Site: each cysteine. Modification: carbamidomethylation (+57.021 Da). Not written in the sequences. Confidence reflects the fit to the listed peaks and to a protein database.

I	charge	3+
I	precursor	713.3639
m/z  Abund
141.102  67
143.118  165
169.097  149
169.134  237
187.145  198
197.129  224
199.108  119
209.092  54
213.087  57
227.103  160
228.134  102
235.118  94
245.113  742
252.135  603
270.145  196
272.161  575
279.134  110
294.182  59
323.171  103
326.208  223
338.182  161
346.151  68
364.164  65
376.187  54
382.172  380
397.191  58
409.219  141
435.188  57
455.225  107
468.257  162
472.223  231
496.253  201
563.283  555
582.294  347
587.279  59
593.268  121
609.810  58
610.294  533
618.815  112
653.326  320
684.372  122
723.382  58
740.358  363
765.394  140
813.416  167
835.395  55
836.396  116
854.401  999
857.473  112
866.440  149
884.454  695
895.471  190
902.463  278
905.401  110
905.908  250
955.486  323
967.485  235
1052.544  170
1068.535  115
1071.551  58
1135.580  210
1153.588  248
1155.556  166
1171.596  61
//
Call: EPIKSFEAPATINSASLHPE, 0.99
Mods: none | Calculated mass: 2137.0691 Da | Precursor mass error: +0.3 ppm | Explained intensity: 60% | Protein: Serine-threonine kinase receptor-associated protein (Strap, Q9Z1Z2) | Neutral mass: 2137.070 Da
What each peak is:
141.10: internal AP-CO
169.10: internal AP
199.11: a2
209.09: b2-H2O
227.10: b2
228.13: internal IN
235.12: internal HP
245.11: y2
252.14: internal PAT-H2O
270.15: internal PAT
272.16: internal ASL
338.18: internal SLH
364.16: y3-H2O
382.17: y3
409.22: internal ASLH
435.19: internal SFEA
582.29: y5
609.81: y12-H2O^2
618.82: y12^2
653.33: y6
684.37: b6-H2O
740.36: y7
813.42: b7-H2O
836.40: y8-H2O
854.40: y8
884.45: b8-H2O
902.46: b8
967.49: y9
1052.54: b10-H2O
1068.54: y10
1153.59: b11-H2O
1171.60: b11

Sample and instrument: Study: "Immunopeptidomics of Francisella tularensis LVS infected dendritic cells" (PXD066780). Digestion protocol: none (no protease). Analysis was carried out on Q Exactive.